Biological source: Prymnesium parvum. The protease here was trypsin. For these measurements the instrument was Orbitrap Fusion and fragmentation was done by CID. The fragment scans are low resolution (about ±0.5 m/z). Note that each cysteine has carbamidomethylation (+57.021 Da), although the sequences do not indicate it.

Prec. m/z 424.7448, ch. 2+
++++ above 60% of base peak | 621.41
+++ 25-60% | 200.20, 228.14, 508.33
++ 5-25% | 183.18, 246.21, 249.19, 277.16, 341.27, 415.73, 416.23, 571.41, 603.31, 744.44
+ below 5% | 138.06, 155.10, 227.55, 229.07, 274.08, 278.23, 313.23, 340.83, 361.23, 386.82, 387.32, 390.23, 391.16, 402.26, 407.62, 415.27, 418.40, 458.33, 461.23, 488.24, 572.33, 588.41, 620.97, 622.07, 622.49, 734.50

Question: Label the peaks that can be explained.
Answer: a2 (200.20) | b2 (228.14) | y2 (246.21) | a3 (313.23) | b3 (341.27) | y3 (361.23) | p-H2O++ (415.73) | y4 (508.33) | b5 (603.31) | y5 (621.41)

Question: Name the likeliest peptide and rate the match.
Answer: {"NLLFDVK": "99%"}

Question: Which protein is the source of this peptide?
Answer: Ketoreductase domain-containing protein (AB1Y20_002393, A0AB34JBM1), residues 215 to 221.

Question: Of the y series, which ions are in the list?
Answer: y2, y3, y4 and y5.

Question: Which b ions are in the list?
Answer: b2, b3 and b5.

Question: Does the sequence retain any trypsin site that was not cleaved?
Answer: No site was missed.